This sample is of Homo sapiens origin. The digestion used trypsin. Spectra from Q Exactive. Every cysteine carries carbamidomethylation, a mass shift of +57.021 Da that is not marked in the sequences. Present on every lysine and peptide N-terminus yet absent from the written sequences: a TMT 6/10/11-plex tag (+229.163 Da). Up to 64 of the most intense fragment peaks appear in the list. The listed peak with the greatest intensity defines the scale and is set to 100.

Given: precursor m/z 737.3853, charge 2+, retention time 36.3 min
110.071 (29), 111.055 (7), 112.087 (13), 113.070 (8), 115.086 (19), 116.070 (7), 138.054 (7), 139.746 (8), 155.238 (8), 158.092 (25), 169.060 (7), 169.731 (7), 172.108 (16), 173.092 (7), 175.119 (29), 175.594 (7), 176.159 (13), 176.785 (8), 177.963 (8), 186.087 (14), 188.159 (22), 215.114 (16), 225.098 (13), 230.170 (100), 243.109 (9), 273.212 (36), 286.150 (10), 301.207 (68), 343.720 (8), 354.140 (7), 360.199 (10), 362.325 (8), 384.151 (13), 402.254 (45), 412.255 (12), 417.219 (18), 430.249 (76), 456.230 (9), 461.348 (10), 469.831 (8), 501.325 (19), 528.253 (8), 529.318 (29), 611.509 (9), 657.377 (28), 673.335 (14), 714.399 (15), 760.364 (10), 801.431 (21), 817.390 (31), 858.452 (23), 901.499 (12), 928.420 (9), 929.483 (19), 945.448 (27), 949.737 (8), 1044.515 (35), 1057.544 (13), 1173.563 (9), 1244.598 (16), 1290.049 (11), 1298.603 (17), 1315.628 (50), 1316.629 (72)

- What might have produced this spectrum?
  AEVQGSGAQGGAGR
Est. probability: 99%

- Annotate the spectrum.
  112.087 -> imm. R-NH3 | 158.092 -> y1-NH3 | 175.119 -> y1 | 186.087 -> int QG | 215.114 -> y2-NH3 | 230.170 -> whole tag | 243.109 -> int QGG | 273.212 -> a1 | 286.150 -> y3-NH3 | 301.207 -> b1 | 360.199 -> y4 | 402.254 -> a2 | 417.219 -> y5 | 430.249 -> b2 | 501.325 -> a3 | 528.253 -> y6-NH3 | 529.318 -> b3 | 657.377 -> b4 | 673.335 -> y8 | 714.399 -> b5 | 760.364 -> y9 | 801.431 -> b6 | 817.390 -> y10 | 858.452 -> b7 | 928.420 -> y11-NH3 | 929.483 -> b8 | 945.448 -> y11 | 1044.515 -> y12 | 1057.544 -> b9 | 1173.563 -> y13

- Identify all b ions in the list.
  b1, b2, b3, b4, b5, b6, b7, b8 and b9.